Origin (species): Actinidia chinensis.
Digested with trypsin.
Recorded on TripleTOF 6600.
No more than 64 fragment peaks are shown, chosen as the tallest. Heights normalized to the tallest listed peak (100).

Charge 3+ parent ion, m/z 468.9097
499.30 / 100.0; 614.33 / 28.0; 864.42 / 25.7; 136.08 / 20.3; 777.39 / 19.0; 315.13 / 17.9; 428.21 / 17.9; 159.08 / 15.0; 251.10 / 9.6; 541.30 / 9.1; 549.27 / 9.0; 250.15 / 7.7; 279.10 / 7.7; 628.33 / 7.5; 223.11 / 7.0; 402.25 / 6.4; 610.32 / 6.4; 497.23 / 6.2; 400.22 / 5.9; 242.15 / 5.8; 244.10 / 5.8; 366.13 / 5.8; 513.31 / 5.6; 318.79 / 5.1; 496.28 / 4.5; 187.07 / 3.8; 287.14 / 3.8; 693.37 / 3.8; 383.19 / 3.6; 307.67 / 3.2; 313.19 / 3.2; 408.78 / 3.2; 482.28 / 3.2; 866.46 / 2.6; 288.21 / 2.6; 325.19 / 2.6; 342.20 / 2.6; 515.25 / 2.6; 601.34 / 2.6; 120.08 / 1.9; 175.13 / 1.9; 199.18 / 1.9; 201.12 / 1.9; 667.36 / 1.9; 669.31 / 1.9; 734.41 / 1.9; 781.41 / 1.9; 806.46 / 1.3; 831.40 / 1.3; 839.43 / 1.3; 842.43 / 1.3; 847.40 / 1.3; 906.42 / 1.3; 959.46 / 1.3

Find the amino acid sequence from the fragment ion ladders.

The precursor, m/z 468.9097 with charge state 3+, has neutral mass 1403.707 Da.

Here is the y series, read from the C-terminus and starting from water plus a proton (19.018):
y2 288.21: +269.19 = a mass that would fit L/I + R
y3 402.25: +114.04 = N
y4 499.30: +97.05 = P
y5 614.33: +115.03 = D
y6 777.39: +163.06 = Y
y7 864.42: +87.03 = S
What remains between the final y ion and the whole peptide (MH+)? 540.29 = an open gap

The b series is read from the N-terminus and starts from a proton (1.007):
b(n) 187.07: +186.06 = a mass that would fit W, or A + D, or E + G
b(n) 244.10: +57.03 = G
b(n) 315.13: +71.03 = A
b(n) 428.21: +113.08 = L/I
b(n) 541.30: +113.09 = L/I
b(n) 628.33: +87.03 = S
b(n) 906.42: +278.09 = a mass that would fit D + Y, or F + M, or M + M(+15.99)

Sequence with mass gaps: [186.06 Da]GALLSYDPN[269.19 Da]. Read L as L or I.

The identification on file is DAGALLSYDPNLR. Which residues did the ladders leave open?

The gap of 186.06 is DA, calculated 186.064.
The gap of 269.19 is LR, calculated 269.185.
Whole peptide: calculated 1403.704 Da, measured 1403.707.

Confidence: confident, 99%
Ion assignments:
  288.21 y2 +LR
  402.25 y3 +N
  499.30 y4 +P
  250.15 y4(2+)
  614.33 y5 +D
  307.67 y5(2+)
  777.39 y6 +Y
  864.42 y7 +S
  187.07 b2 +DA
  244.10 b3 +G
  315.13 b4 +A
  428.21 b5 +L
  541.30 b6 +L
  628.33 b7 +S
  906.42 b9 +YD
  482.28 y4-NH3
  847.40 y7-NH3
  610.32 b7-H2O
  159.08 a2
  513.31 a6
  201.12 internal LS
  223.11 internal SY-CO
  242.15 internal GAL
  251.10 internal SY
  279.10 internal YD
  313.19 internal AGAL
  325.19 internal PNL
  136.08 immonium Y